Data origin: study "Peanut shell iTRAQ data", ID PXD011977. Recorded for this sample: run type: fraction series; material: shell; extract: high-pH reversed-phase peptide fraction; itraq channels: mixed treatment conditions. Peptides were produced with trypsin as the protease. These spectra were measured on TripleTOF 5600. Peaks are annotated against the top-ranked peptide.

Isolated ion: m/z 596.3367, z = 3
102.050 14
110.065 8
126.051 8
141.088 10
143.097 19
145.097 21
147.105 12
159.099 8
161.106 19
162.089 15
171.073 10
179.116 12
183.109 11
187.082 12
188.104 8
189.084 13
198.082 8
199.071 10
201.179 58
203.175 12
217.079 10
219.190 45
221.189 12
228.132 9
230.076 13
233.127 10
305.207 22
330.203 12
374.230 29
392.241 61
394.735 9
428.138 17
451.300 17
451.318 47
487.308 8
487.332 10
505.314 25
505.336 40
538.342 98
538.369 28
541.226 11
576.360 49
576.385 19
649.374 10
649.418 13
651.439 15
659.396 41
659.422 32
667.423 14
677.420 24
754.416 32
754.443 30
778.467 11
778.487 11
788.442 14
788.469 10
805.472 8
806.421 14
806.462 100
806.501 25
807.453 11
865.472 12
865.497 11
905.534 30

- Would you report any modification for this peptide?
  Yes, the peptide has an iTRAQ 8-plex tag on the N-terminus and an iTRAQ 8-plex tag on K11.

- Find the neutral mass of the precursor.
  1785.988 Da; that is (m/z − 1.00728) times 3.

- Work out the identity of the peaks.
  451.318,y1
538.342,y2
754.416,y4
392.241,b1
505.336,b2
576.360,b3
677.420,b4
806.462,b5
905.534,b6
649.374,y3-H2O
865.472,y5-NH3
659.396,b4-H2O
788.442,b5-H2O
649.418,a4
228.132,int(VQ)

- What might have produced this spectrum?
  (itraq8)-SIATEVQSESK(itraq8), almost certain, 99%

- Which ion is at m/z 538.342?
  At m/z 538.342: y2, corresponding to the last 2 residues (SK), charge 1+.

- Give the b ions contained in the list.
  b1, b2, b3, b4, b5 and b6.

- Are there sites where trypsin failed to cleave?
  None were missed.